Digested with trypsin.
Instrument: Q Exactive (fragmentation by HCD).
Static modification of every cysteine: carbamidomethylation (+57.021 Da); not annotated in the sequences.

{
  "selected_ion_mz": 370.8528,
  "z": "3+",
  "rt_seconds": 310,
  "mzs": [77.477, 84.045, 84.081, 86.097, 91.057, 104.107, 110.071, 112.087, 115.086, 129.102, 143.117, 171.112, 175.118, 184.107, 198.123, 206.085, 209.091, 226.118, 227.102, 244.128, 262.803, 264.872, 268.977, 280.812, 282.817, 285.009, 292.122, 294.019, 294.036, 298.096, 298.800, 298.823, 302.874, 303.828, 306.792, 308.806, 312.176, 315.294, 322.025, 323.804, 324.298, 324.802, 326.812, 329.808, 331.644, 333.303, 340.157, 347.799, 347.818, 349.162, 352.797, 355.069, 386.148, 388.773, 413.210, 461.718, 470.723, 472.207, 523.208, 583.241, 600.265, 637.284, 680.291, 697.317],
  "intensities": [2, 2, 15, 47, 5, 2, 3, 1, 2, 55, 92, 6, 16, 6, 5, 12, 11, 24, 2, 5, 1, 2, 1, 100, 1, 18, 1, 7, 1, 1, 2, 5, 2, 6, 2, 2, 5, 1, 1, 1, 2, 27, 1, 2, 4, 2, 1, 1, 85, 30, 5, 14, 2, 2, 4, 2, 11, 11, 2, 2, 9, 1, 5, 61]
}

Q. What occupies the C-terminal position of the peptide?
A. Arginine (R).

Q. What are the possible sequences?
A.
1. GIDKPQCHR, near certain, 99%

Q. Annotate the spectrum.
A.
ion	m/z
y1	175.118
y2	312.176
y3	472.207
y4	600.265
y5	697.317
y5²⁺	349.162
y6²⁺	413.210
y7²⁺	470.723
b2	171.112
y4-NH3	583.241
y4-NH3²⁺	292.122
y5-NH3	680.291
y7-H2O²⁺	461.718
a2	143.117
internal-PQ-CO	198.123
internal-PQ	226.118
internal-DK	244.128
internal-CH	298.096
internal-PQC	386.148
internal-PQCH	523.208
imm. Q-NH3	84.045
imm. K-NH3	84.081
imm. L/I	86.097
imm. H	110.071
imm. R-NH3	112.087